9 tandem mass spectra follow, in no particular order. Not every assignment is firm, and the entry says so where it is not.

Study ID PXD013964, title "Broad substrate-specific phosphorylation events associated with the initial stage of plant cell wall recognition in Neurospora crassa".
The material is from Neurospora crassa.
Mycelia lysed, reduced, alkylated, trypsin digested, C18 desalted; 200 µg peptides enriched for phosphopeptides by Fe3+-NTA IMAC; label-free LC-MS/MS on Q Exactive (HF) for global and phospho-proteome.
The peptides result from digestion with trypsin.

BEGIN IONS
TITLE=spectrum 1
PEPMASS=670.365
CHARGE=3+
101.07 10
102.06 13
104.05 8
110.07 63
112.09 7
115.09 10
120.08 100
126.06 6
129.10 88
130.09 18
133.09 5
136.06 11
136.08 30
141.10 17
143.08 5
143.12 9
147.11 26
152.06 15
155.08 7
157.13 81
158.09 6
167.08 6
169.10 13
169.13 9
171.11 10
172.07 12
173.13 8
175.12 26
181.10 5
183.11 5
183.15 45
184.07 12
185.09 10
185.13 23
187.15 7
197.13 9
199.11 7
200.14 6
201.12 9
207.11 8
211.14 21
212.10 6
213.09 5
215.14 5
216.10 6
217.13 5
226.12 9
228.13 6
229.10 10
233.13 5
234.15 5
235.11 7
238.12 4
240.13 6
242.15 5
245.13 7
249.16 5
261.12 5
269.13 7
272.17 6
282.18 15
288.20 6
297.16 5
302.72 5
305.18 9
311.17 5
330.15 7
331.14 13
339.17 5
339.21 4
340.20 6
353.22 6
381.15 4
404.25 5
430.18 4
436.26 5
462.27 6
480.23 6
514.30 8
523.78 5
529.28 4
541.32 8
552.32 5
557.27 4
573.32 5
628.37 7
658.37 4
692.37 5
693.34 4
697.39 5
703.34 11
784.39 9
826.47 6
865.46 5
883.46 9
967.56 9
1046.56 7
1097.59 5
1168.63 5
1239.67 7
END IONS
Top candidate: AIGNGFPIAATIVNEHVASK (99%)
Molecular formula: C90H145N25O27 | Cleavages seen: 12 of 19 | From protein: Acetylornithine aminotransferase, mitochondrial (arg-8, Q9P3I3)
Labelled peaks:
- 102.06: Imm-E
- 110.07: Imm-H
- 120.08: Imm-F
- 129.10: y1-H2O
- 130.09: y1-NH3
- 147.11: y1
- 157.13: a2
- 185.13: b2
- 229.10: int(GNG)
- 234.15: y2
- 242.15: b3
- 282.18: int(PIA)
- 305.18: y3
- 339.17: b4-NH3
- 353.22: int(PIAA)
- 381.15: int(NEH)
- 404.25: y4
- 541.32: y5
- 784.39: y7
- 865.46: y8-H2O
- 883.46: y8
- 1097.59: y10
- 1168.63: y11
- 1239.67: y12

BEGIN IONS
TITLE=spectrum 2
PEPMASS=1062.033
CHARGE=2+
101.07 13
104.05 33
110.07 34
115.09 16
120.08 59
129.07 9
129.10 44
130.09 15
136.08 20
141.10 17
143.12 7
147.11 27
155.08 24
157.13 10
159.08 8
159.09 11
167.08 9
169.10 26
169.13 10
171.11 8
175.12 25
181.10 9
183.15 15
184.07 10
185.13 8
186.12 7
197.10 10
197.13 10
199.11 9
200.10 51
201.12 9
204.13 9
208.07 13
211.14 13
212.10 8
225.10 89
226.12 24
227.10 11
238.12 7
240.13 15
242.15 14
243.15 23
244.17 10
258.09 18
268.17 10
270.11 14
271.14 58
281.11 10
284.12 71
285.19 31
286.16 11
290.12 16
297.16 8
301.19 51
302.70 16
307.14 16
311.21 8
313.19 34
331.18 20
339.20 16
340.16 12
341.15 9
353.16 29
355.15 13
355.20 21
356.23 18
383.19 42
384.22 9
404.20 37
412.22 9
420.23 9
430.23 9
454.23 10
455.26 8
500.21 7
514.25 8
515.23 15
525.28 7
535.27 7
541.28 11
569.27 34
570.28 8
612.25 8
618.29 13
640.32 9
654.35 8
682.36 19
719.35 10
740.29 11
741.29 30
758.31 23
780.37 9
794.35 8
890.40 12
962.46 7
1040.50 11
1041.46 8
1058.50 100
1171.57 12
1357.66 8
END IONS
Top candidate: AGAIAPADVWIPAGNTGMEPGK (99%)
Molecular formula: C94H147N25O29S | Cleavages seen: 14 of 21 | From protein: Large ribosomal subunit protein uL10 (p0, Q96TJ5)
Labelled peaks:
- 101.07: a2
- 104.05: Imm-M
- 129.07: b2
- 129.10: y1-H2O
- 130.09: y1-NH3
- 147.11: y1
- 159.09: Imm-W
- 186.12: y2-H2O
- 200.10: b3
- 204.13: y2
- 240.13: int(APA)
- 242.15: int(GAI)
- 284.12: int(PAD)
- 285.19: a4
- 290.12: int(TGM)
- 301.19: y3
- 313.19: b4
- 339.20: int(IPAG)
- 340.16: int(PAGN)
- 356.23: a5
- 383.19: int(PADV)
- 384.22: b5
- 412.22: y4-H2O
- 430.23: y4
- 569.27: int(PADVW)
- 618.29: y6
- 682.36: int(PADVWI)
- 719.35: y7
- 890.40: y9
- 1041.46: y11-NH3
- 1058.50: y11
- 1171.57: y12
- 1357.66: y13

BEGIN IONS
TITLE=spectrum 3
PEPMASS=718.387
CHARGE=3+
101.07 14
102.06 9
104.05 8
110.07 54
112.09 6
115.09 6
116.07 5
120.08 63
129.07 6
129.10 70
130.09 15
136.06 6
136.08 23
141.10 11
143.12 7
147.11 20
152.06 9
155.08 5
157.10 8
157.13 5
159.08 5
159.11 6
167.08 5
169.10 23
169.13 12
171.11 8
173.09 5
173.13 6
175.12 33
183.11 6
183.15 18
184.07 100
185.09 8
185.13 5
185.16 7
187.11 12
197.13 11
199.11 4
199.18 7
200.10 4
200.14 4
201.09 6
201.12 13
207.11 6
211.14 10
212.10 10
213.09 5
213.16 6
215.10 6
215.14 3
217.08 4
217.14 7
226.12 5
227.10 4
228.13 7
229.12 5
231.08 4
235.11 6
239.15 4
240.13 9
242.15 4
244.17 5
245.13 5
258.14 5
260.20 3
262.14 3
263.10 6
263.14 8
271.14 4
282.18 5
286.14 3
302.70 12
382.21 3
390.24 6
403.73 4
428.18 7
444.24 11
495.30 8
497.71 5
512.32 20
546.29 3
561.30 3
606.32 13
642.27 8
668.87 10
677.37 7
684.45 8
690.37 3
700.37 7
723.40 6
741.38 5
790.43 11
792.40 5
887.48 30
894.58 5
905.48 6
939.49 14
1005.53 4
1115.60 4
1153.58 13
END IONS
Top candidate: KGVNLPNTDVDLPALSEKDK (99%)
Molecular formula: C93H157N25O33 | Cleavages seen: 10 of 19 | From protein: Pyruvate kinase (ace-8, Q7RVA8)
Labelled peaks:
- 102.06: Imm-E
- 129.10: y1-H2O
- 130.09: y1-NH3
- 147.11: y1
- 169.10: b2-NH3
- 187.11: y3-NH3++
- 262.14: y2
- 382.21: b4-NH3
- 390.24: y3
- 403.73: b8-H2O++
- 444.24: y8++
- 495.30: b5-NH3
- 512.32: b5
- 606.32: y5
- 790.43: y7
- 887.48: y8
- 939.49: b9
- 1115.60: y10
- 1153.58: b11

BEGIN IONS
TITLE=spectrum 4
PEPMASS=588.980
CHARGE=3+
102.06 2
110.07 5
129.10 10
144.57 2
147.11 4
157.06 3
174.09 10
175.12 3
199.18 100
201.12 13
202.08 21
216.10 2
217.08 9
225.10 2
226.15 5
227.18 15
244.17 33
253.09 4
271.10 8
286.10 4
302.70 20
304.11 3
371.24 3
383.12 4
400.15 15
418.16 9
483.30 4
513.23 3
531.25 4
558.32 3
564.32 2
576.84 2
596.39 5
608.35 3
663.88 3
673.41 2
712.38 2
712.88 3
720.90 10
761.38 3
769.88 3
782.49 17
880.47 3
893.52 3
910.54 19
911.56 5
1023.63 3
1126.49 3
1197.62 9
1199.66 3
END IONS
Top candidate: LINSSEIQSVLRT(ph)PK (99%)
Molecular formula: C73H130N21O27P | Cleavages seen: 4 of 14 | From protein: 60S ribosomal protein L4-A (NCU03757, Q1K7B7)
Labelled peaks:
- 102.06: Imm-E
- 129.10: y1-H2O
- 147.11: y1
- 174.09: int(NS-CO)
- 199.18: a2
- 202.08: int(NS)
- 216.10: int(QS)
- 217.08: int(SE)
- 226.15: y2-H2O
- 227.18: b2
- 244.17: y2
- 418.16: int(NSSE)
- 483.30: y4-H3PO4
- 576.84: y10-H3PO4++
- 596.39: y5-H3PO4
- 663.88: y12-H3PO4++
- 720.90: y13-H3PO4++
- 761.38: b13++
- 769.88: y13++
- 782.49: y7-H3PO4
- 880.47: y7
- 910.54: y8-H3PO4
- 1023.63: y9-H3PO4

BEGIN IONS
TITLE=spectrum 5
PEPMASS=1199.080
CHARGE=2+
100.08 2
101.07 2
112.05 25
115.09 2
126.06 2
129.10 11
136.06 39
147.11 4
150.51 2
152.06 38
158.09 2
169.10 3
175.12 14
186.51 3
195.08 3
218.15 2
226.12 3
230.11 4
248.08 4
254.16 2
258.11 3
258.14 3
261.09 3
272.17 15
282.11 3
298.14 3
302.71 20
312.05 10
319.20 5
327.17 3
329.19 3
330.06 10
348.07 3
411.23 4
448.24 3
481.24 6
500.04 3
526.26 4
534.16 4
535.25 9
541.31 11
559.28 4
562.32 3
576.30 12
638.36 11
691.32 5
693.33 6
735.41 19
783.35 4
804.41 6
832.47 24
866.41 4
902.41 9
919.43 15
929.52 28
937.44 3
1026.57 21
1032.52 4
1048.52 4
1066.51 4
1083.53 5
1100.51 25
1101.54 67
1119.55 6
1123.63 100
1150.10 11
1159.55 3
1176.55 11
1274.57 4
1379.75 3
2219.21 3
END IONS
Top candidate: KEPGS(ph)PDVQQQPPPPPPPPTAR (99%)
Molecular formula: C103H162N29O35P | Cleavages seen: 10 of 21 | From protein: Uncharacterized protein (NCU00420, U9WH02)
Labelled peaks:
- 101.07: Imm-Q
- 158.09: y1-NH3
- 175.12: y1
- 258.14: b2
- 329.19: y3-H2O
- 481.24: b5-H3PO4
- 534.16: int(PGS(ph)PD)
- 541.31: y5
- 562.32: y11++
- 638.36: y6
- 693.33: b7-H3PO4
- 735.41: y7
- 783.35: b14++
- 832.47: y8
- 929.52: y9
- 1026.57: y10
- 1123.63: y11
- 1150.10: precursor-H3PO4++
- 1176.55: b11-H3PO4
- 1379.75: y13

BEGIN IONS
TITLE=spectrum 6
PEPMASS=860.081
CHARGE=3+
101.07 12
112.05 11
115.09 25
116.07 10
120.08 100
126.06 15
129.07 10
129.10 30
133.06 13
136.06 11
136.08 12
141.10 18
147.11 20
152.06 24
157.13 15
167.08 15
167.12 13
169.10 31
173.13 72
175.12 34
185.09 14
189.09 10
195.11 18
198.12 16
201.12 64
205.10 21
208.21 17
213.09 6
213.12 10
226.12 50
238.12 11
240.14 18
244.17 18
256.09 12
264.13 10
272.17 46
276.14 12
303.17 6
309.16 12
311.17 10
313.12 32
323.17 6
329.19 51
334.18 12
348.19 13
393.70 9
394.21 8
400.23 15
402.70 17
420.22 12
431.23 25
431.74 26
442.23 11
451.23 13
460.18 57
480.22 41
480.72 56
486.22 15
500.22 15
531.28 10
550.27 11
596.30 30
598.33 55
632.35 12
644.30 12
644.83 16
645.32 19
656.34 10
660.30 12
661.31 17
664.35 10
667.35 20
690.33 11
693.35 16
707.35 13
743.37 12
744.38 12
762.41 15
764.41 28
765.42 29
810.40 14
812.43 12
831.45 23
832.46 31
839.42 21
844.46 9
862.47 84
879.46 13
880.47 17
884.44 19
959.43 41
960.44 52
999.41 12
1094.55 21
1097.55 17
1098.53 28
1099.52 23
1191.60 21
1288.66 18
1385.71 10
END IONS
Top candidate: QGIHTST(ph)PPPPPPPPSAPPNGPAMR (45%); alternatively QGIHTS(ph)TPPPPPPPPSAPPNGPAMR (25%); alternatively QGIHT(ph)STPPPPPPPPSAPPNGPAMR (20%)
Positional isomers that this scan does not fully resolve.
From protein: WASP-like protein las17p (NCU07438, Q7SF15)
Labelled peaks, assuming the first:
- 101.07: a1
- 175.12: y1
- 402.70: b8-H3PO4++
- 420.22: y8++
- 451.23: b9-H3PO4++
- 500.22: b9++
- 531.28: y5
- 596.30: y12++
- 644.83: y13++
- 645.32: y6
- 693.35: y14++
- 707.35: b7-H3PO4
- 839.42: y8
- 999.41: b9
- 1094.55: y11
- 1191.60: y12
- 1288.66: y13
- 1385.71: y14

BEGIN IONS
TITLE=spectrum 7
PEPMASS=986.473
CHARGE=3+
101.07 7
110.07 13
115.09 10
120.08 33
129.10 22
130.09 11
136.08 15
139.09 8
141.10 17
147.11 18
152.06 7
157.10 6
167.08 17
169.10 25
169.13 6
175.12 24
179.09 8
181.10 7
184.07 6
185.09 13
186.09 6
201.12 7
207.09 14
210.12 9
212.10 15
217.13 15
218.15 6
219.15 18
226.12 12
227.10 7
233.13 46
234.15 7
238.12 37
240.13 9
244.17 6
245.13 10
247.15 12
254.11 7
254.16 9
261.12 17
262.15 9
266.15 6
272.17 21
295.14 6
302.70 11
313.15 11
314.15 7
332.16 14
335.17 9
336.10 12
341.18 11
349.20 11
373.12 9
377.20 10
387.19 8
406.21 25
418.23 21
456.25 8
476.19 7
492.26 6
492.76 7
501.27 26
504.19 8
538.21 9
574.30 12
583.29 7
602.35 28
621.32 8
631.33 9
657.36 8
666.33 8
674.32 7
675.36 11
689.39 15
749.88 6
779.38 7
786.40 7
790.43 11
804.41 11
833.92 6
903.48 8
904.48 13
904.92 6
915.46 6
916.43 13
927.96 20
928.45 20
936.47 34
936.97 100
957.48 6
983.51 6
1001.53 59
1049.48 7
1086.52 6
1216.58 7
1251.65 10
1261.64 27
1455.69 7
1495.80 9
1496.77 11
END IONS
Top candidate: FVSPFSTTGTPAPAS(ph)PAPYPNTSPSSLAK (85%); alternatively none of these (15%)
Molecular formula: C131H198N31O45P | Cleavages seen: 9 of 28 | From protein: histidine kinase (NCU01823, Q7RWB9)
Labelled peaks:
- 120.08: Imm-F
- 129.10: y1-H2O
- 130.09: y1-NH3
- 136.08: Imm-Y
- 147.11: y1
- 201.12: y2-NH3
- 218.15: y2
- 219.15: a2
- 240.13: int(APA)
- 247.15: b2
- 266.15: int(PAP)
- 295.14: int(PNT-H2O)
- 313.15: int(PNT)
- 314.15: int(SPF-H2O)
- 332.16: int(SPF)
- 336.10: int(PAS(ph))
- 492.26: y10-H2O++
- 492.76: y10-NH3++
- 501.27: y10++
- 504.19: int(PAPAS(ph))
- 602.35: y6
- 631.33: y12++
- 689.39: y7
- 749.88: y15-H3PO4++
- 790.43: y8
- 833.92: y17-H3PO4++
- 904.48: y9
- 983.51: y10-H2O
- 1001.53: y10
- 1261.64: y12

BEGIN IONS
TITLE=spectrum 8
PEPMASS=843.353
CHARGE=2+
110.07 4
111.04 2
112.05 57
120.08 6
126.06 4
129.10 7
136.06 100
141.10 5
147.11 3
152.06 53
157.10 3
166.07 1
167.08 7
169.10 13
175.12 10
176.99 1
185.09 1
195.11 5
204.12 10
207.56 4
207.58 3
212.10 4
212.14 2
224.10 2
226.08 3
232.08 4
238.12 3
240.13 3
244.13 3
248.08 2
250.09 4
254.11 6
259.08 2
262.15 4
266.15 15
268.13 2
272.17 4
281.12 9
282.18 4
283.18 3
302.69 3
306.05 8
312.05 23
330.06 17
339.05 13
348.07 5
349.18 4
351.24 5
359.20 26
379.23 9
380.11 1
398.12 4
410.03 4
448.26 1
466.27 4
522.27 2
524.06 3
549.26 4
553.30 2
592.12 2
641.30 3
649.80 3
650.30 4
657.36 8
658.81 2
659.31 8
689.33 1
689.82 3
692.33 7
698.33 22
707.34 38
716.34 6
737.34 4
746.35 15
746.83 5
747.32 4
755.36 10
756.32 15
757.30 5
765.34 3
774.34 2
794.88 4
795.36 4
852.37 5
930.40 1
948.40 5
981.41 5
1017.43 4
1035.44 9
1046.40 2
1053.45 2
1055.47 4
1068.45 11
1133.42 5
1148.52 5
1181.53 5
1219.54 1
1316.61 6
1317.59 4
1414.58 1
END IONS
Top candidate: SSPPALSSSDSGSS(ph)PSR (70%); alternatively SSPPALSSSDS(ph)GSSPSR (15%); alternatively SSPPALSSSDSGS(ph)SPSR (10%)
Positional isomers that this scan does not fully resolve.
From protein: ATP-dependent (S)-NAD(P)H-hydrate dehydratase (NCU02513, Q7SHU9)
Labelled peaks, assuming the first:
- 175.12: y1
- 244.13: a3
- 254.11: b3-H2O
- 262.15: y2
- 266.15: int(PPA)
- 282.18: int(PAL)
- 359.20: y3
- 379.23: int(PPAL)
- 466.27: int(PPALS)
- 553.30: b6
- 658.81: y14-H3PO4++
- 659.31: y7-H3PO4
- 707.34: y15-H3PO4++
- 747.32: y15-H2O++
- 756.32: y15++
- 757.30: y7
- 774.34: y8-H3PO4
- 948.40: y10-H3PO4
- 1035.44: y11-H3PO4
- 1046.40: y10
- 1055.47: b12-H2O
- 1133.42: y11
- 1148.52: y12-H3PO4
- 1219.54: y13-H3PO4
- 1316.61: y14-H3PO4
- 1414.58: y14

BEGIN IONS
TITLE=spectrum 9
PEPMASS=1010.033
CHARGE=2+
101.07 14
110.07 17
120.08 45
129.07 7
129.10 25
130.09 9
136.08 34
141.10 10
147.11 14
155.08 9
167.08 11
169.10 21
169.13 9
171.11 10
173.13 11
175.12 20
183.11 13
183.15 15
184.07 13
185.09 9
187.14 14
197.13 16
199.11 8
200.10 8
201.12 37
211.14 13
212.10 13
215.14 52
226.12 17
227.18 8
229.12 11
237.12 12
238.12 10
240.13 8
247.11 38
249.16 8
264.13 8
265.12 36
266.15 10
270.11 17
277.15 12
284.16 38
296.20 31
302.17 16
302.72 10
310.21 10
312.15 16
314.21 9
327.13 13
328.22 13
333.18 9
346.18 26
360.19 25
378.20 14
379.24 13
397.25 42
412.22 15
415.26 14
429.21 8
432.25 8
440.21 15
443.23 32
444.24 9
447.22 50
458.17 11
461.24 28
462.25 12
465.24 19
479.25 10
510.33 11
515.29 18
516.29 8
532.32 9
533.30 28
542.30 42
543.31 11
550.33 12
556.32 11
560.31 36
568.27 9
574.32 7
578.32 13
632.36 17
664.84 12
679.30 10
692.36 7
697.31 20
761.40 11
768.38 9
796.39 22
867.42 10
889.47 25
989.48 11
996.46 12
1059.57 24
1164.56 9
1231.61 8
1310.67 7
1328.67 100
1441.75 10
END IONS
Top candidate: YTVTLIPGDGIGAEVAESVK (99%)
Molecular formula: C90H147N21O31 | Cleavages seen: 12 of 19 | From protein: Isocitrate dehydrogenase [NAD] subunit 1, mitochondrial (tca-6, Q7SFV4)
Labelled peaks:
- 129.10: y1-H2O
- 130.09: y1-NH3
- 136.08: Imm-Y
- 147.11: y1
- 237.12: a2
- 247.11: b2-H2O
- 265.12: b2
- 270.11: int(PGD)
- 284.16: int(TVT-H2O)
- 296.20: int(VTL-H2O)
- 302.17: int(TVT)
- 310.21: int(TLI-H2O)
- 314.21: int(VTL)
- 327.13: int(PGDG)
- 328.22: int(TLI)
- 346.18: b3-H2O
- 415.26: int(TVTL)
- 440.21: int(PGDGI)
- 447.22: b4-H2O
- 462.25: y4
- 465.24: b4
- 515.29: y5-H2O
- 533.30: y5
- 560.31: b5-H2O
- 578.32: b5
- 632.36: y6
- 664.84: y14++
- 761.40: y7
- 889.47: y9
- 1059.57: y11
- 1231.61: y13
- 1310.67: y14-H2O
- 1328.67: y14
- 1441.75: y15